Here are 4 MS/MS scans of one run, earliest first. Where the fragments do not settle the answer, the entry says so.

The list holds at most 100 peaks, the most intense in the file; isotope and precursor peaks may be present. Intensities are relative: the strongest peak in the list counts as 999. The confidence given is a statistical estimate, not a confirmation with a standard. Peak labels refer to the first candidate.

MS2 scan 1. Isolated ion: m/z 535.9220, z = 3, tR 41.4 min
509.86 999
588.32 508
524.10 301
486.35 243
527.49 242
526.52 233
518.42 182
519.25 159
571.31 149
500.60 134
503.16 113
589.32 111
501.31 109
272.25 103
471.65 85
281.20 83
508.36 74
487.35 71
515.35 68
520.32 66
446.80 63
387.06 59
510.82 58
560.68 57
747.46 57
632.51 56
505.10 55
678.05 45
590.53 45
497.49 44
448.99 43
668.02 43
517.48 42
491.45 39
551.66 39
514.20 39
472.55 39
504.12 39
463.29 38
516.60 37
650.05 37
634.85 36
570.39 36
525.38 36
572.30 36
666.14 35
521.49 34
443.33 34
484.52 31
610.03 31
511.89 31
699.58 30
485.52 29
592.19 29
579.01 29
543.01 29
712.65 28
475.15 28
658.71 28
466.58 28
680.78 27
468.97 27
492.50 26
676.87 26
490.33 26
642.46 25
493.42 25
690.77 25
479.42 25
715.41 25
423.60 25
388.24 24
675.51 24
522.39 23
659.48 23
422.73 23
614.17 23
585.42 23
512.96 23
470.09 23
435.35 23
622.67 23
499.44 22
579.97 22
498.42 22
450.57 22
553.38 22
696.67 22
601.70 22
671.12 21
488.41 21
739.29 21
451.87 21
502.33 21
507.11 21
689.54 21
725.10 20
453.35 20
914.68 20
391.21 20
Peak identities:
y10(2+) 509.86
y4 486.35
b6-NH3 571.31
y2 272.25
y4 isotope 487.35
b6-NH3 isotope 572.30
y6 642.46
y5 585.42
Shortlist:
  VNMSGVSSSN(deam)GVVDPR, highly likely
Monoisotopic mass: 1604.7464 Da

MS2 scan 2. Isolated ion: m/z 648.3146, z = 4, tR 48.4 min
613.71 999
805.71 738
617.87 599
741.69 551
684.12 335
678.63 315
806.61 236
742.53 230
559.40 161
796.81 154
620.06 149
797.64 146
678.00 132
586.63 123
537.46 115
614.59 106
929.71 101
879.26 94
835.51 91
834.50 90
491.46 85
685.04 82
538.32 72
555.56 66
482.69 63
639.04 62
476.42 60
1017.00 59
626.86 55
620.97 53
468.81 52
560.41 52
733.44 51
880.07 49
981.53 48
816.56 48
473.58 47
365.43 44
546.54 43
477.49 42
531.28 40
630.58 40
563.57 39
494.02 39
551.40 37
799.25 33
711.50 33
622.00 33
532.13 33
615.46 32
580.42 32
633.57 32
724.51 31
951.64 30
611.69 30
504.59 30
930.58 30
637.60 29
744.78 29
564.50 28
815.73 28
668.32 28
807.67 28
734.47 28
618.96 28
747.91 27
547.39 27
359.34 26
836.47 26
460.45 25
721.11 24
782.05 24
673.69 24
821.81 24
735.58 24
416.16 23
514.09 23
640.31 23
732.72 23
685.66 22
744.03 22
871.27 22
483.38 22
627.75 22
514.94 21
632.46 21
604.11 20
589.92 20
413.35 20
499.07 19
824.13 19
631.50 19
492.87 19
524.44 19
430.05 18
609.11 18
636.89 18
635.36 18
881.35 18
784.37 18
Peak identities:
y14(2+) 805.71
y13(2+) 741.69
y12(2+) 684.12
b5 559.40
y10(2+) or y16(3+) 620.06
y17(3+) 678.00
y15(3+) 586.63
y14(3+) 537.46
y16(2+) 929.71
y15(2+) 879.26
b7 834.50
b8(2+) 491.46
b5 isotope 560.41
b8 981.53
Shortlist:
  KTETVC(pam)TFQDGALVQHQQWDGK, more likely than not

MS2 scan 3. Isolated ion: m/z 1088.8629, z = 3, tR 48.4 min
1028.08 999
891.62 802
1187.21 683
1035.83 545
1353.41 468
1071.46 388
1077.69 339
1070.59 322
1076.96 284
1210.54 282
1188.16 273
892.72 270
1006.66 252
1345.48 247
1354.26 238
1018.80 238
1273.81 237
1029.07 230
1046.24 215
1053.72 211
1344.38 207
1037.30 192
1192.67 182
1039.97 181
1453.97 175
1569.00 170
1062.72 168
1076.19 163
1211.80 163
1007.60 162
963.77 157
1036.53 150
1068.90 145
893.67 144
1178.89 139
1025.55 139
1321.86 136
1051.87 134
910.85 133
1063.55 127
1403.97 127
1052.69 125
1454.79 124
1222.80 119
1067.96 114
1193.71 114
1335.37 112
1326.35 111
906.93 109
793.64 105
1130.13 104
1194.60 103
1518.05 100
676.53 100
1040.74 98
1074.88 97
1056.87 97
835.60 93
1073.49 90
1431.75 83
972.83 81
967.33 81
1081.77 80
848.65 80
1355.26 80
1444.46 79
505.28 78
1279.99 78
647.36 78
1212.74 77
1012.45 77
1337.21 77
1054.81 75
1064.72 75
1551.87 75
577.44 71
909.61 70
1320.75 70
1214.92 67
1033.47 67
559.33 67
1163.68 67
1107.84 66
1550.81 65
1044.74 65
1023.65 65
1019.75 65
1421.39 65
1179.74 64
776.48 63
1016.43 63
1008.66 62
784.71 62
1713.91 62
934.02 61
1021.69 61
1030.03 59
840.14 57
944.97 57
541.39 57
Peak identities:
y18(2+) 1028.08
y8 891.62
b20(2+) 1187.21
y23(2+) 1353.41
b9-H2O 1077.69
b10 1210.54
y8 isotope 892.72
y9 1006.66
y22(2+) 1273.81
b18(2+) 1037.30
y10 1192.67
y25(2+) 1453.97
y27(2+) 1569.00
y9 isotope 1007.60
y10 isotope 1193.71
y13(2+) 793.64
b19(2+) 1130.13
y12-NH3 1431.75
b14 isotope 1551.87
y5 577.44
b14 1550.81
b5-H2O 541.39
Shortlist:
  KTETVC(cam)TFQDGALVQ(deam)HQQWDGKESTITR, less likely
  KTETVC(cam)TFQDGALVQHQ(deam)QWDGKESTITR, less likely
  KTETVC(cam)TFQDGALVQHQQWDGKESTITR as its M+1 isotope, less likely
  KTETVC(cam)TFQDGALVQHQQ(deam)WDGKESTITR, less likely

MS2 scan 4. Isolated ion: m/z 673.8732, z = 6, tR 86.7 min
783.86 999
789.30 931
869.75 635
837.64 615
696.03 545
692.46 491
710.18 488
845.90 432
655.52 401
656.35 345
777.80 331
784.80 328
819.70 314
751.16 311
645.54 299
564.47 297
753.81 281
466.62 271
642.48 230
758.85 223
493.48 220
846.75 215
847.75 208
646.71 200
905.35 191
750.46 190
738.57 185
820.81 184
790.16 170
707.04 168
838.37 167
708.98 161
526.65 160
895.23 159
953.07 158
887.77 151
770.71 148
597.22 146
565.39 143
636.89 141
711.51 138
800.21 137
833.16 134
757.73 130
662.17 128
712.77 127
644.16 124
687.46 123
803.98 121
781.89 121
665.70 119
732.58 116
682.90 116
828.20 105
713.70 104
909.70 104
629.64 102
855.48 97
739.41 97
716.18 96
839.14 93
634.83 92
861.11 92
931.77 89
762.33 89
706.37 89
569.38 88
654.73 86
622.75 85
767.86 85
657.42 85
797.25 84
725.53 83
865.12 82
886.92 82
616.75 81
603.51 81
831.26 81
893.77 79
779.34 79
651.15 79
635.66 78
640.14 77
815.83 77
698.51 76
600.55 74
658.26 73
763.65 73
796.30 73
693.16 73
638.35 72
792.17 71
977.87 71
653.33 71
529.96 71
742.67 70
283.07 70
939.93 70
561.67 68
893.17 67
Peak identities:
y22(3+) 783.86
b14(2+) 789.30
y6 692.46
b15(2+) 845.90
y5 564.47
y4 493.48
b16(2+) 895.23
y5 isotope 565.39
y9 931.77
y7 763.65
Shortlist:
  LHVDPENFRLLGNAIVIVLGHHLGKDFTPAAQAAFQK as its M+1 isotope, about even
  LHVDPENFRLLGN(deam)AIVIVLGHHLGKDFTPAAQAAFQK, less likely
  LHVDPEN(deam)FRLLGNAIVIVLGHHLGKDFTPAAQAAFQK, less likely
Deamidation and a 13C precursor both add about 1 Da.

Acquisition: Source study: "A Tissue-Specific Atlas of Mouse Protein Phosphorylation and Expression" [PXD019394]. Species of origin: Mus musculus. Recorded for this sample: run type: fraction series; material: brain; extract: whole proteome, in-gel tryptic digest; fraction: 12. Proteins were proteolysed with trypsin. MS instrument: LTQ Orbitrap | fragmentation: CID. Expect fragment mass errors of up to 0.5 m/z.